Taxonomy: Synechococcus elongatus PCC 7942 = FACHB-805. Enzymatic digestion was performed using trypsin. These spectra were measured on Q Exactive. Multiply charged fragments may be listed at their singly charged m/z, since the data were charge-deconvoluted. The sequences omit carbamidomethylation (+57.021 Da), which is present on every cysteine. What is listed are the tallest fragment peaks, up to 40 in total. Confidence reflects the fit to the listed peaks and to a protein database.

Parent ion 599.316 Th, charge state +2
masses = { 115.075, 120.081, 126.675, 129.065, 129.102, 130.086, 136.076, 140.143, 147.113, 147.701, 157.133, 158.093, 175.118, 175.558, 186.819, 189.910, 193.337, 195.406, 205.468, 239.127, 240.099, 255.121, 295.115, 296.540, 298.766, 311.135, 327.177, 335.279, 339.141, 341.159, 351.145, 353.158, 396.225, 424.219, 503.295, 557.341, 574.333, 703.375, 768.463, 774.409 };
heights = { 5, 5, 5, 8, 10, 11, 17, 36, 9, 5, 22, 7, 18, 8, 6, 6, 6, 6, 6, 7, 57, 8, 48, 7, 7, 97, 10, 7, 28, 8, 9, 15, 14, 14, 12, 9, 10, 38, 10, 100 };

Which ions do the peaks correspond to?
- y1, 175.12
- y4, 503.30
- y5, 574.33
- y6, 703.38
- y7, 774.41
- b2, 240.10
- b3, 311.14
- b4, 424.22
- y1-17, 158.09
- a4, 396.23

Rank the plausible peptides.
{"(pyro)-QQAIAEATQVR": 0.99}

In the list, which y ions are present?
y1, y4, y5, y6 and y7.

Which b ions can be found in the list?
b2, b3 and b4.

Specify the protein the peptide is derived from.
Uncharacterized protein (Synpcc7942_2006, Q31LN3), residues 119 to 129.